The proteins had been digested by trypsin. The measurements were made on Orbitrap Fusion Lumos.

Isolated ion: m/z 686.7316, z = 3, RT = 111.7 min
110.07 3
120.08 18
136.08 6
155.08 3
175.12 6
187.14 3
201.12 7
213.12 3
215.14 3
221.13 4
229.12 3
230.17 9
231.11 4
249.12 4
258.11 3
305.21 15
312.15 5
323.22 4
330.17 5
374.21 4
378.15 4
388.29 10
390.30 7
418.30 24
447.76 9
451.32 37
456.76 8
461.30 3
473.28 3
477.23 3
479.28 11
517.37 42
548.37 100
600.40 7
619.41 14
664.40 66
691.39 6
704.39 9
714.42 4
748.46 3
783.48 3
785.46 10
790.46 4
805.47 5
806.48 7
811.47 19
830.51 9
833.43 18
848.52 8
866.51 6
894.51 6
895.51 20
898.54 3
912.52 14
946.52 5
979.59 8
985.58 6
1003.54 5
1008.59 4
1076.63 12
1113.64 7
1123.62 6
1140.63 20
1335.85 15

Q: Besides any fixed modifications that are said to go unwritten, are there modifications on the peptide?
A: Yes, it is modified: a TMTpro tag on the N-terminus, oxidation on M3 and a TMTpro tag on K13.

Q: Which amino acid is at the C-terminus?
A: Lysine, symbol K.

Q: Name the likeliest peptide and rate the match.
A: [+304.2071]-IVM[+15.9949]FTIDIGEAPK[+304.2071]
Match probability: 0.99
Also possible: nothing close

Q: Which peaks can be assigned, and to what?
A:
120.08 → Imm-F
187.14 → internal TI-CO
201.12 → internal ID-CO
215.14 → internal TI
221.13 → internal FT-CO
229.12 → internal ID
231.11 → internal FT-H2O
249.12 → internal FT
258.11 → internal GEA
305.21 → intact tag
312.15 → internal TID-H2O
330.17 → internal TID
390.30 → a1
418.30 → b1
451.32 → y1
477.23 → internal FTID
517.37 → b2
548.37 → y2
600.40 → b3-CH4SO
619.41 → y3
664.40 → b3
748.46 → y4
783.48 → a4
805.47 → y5
811.47 → b4
848.52 → b5-CH4SO
894.51 → b5-H2O
912.52 → b5
1076.63 → b7-CH4SO
1140.63 → b7

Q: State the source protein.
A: Transmembrane emp24 domain-containing protein 2 (Tmed2, Q9R0Q3), residues 105 to 117.

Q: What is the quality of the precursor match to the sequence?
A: Error in ppm: +0.1 (calculated m/z 686.7315).

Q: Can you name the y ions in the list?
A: y1, y2, y3, y4 and y5.

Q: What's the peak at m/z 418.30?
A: m/z 418.30 is due to b1, that is, the first residue (I), charge 1+.